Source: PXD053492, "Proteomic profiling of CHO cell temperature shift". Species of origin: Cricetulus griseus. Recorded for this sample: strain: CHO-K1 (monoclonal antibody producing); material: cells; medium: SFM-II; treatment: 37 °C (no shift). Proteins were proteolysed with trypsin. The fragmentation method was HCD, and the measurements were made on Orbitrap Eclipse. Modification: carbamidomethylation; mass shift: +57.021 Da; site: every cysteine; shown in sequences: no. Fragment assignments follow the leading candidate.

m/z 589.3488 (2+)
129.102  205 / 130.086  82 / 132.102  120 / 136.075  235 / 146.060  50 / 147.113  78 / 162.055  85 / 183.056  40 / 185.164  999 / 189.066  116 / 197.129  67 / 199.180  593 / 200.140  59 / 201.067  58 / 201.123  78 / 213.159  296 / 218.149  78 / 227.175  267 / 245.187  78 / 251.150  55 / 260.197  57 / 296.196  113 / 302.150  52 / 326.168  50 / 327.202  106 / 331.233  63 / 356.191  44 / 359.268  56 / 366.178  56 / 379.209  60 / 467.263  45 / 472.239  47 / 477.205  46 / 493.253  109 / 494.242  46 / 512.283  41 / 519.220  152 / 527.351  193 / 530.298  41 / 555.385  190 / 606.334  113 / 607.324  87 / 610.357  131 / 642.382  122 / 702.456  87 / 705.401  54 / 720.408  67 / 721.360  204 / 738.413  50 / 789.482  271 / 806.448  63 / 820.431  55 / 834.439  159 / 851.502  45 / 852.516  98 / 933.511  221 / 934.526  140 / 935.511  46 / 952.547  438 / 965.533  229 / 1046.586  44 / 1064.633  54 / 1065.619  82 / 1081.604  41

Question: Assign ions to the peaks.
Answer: 132.102: y1 +L | 245.187: y2 +L | 610.357: y5 +HLD | 738.413: y6 +Q | 851.502: y7 +L | 965.533: y8 +N | 213.159: b2 +LV | 327.202: b3 +N | 705.401: b6 +LQH | 933.511: b8 +LD | 467.263: b8^2+ | 1046.586: b9 +L | 227.175: y2-18 | 720.408: y6-18 | 185.164: a2 | 356.191: internal NLQ | 366.178: internal HLD | 379.209: internal LQH | 493.253: internal NLQH

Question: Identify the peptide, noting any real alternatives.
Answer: {"LVNLQHLDLL": "99%"}

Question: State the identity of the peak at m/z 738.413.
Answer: The peak at m/z 738.413 belongs to y6, i.e. the last 6 residues (QHLDLL), charge 1+.

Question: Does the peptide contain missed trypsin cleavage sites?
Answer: Missed cleavages: none.